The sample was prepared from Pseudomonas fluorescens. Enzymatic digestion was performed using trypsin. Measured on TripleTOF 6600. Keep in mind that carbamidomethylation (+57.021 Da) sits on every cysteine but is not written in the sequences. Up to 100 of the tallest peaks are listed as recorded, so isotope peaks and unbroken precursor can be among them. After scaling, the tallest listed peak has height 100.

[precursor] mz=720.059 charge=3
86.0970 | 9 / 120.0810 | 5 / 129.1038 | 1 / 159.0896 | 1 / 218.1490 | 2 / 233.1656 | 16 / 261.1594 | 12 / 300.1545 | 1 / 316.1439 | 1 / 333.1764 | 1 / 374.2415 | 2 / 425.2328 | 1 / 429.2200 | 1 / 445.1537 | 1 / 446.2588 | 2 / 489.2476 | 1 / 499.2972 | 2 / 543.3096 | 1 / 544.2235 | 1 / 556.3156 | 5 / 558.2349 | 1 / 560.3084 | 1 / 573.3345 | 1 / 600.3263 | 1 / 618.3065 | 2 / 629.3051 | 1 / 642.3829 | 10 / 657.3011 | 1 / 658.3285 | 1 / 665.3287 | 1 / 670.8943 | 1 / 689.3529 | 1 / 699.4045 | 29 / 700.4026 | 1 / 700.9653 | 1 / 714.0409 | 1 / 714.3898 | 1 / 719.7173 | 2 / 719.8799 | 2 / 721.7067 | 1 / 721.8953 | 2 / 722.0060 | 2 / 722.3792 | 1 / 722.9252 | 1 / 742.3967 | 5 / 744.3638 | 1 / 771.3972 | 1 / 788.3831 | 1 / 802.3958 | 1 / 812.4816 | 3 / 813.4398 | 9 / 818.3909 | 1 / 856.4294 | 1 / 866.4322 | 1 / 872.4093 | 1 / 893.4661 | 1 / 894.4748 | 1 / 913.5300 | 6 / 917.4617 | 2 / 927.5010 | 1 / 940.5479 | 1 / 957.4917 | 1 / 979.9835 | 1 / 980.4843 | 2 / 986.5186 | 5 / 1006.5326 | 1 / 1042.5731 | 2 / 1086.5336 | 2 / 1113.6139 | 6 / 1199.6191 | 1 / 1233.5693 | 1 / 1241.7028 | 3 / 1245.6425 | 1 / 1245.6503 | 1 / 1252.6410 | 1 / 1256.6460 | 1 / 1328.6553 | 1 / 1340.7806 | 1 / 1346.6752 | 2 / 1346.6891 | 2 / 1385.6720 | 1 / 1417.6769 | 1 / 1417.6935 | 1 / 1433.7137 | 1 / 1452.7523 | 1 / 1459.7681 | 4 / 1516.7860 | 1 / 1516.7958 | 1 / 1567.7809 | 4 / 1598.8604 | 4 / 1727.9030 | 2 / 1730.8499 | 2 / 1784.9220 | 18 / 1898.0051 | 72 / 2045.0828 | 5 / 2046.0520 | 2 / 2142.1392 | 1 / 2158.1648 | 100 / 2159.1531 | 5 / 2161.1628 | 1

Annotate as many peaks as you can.
218.1490 is y2 +AK; 333.1764 is y3 +D; 446.2588 is y4 +L; 642.3829 is y6 +PV; 699.4045 is y7 +G; 812.4816 is y8 +L; 913.5300 is y9 +T; 1042.5731 is y10 +E; 1113.6139 is y11 +A; 1241.7028 is y12 +K; 1340.7806 is y13 +V; 670.8943 is y13^2; 1598.8604 is y15 +EE; 1727.9030 is y16 +E; 1784.9220 is y17 +G; 1898.0051 is y18 +L; 2045.0828 is y19 +F; 261.1594 is b2 +LF; 374.2415 is b3 +L; 560.3084 is b5 +GE; 689.3529 is b6 +E; 818.3909 is b7 +E; 917.4617 is b8 +V; 1245.6425 is b11 +KAE; 1346.6891 is b12 +T; 1459.7681 is b13 +L; 1516.7958 is b14 +G; 1006.5326 is b19^2; 316.1439 is y3-NH3; 1328.6553 is b12-H2O; 665.3287 is b12-NH3^2; 233.1656 is a2; 714.0409 is precursor-H2O^3; 714.3898 is precursor-NH3^3; 2158.1648 is precursor; 300.1545 is internal LGE; 445.1537 is internal GEEE; 86.0970 is immonium L/I; 120.0810 is immonium F; 700.4026 is y7 13C; 2159.1531 is precursor 13C

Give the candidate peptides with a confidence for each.
LFLGEEEVKAETLGPVLDAK (near certain)
Further peaks fit a co-eluting peptide: FIVEEPSTQDSIAWGPINR/3 at m/z 720.37, with 499.2972 is y4; 556.3156 is y5; 742.3967 is y6; 802.3958 is b7; 813.4398 is y7; 1233.5693 is b11; 1417.6769 is b13